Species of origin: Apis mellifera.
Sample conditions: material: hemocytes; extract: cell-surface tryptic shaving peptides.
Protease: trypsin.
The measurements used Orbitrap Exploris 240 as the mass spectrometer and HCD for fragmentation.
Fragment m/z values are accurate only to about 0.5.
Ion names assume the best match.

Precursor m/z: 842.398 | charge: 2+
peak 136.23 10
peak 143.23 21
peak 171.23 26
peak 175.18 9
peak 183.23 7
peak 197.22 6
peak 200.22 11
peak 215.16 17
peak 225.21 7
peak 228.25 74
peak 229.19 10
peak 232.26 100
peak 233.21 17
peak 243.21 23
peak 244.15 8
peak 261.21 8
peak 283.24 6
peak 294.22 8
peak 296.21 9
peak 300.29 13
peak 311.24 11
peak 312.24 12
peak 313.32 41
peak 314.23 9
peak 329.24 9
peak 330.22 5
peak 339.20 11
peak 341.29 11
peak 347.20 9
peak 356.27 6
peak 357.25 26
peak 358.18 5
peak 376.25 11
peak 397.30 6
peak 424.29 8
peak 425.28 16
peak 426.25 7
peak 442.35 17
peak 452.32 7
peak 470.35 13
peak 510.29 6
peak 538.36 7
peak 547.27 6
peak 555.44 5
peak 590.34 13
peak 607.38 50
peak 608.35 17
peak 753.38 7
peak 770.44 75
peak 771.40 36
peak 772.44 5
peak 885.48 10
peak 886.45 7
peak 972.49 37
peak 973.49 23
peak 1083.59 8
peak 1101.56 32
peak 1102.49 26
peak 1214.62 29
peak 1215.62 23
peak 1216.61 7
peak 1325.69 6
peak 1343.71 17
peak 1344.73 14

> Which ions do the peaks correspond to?
136.23 immonium Y | 143.23 a2 | 171.23 b2 | 175.18 y1 | 200.22 a3 | 215.16 y2-17 | 228.25 b3 | 232.26 y2 | 313.32 a4 | 329.24 y3-18 | 341.29 b4 | 347.20 y3 | 442.35 a5 | 452.32 b5-18 | 470.35 b5 | 510.29 y4 | 555.44 a6 | 590.34 y5-17 | 607.38 y5 | 608.35 y5 13C | 753.38 y6-17 | 770.44 y6 | 771.40 y6 13C | 885.48 y7 | 886.45 y7 13C | 972.49 y8 | 973.49 y8 13C | 1083.59 y9-18 | 1101.56 y9 | 1102.49 y9 13C | 1214.62 y10 | 1215.62 y10 13C | 1325.69 y11-18 | 1343.71 y11 | 1344.73 y11 13C

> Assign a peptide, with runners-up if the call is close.
LGGLELESDYPYDGR (0.99)

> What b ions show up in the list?
b2, b3, b4 and b5.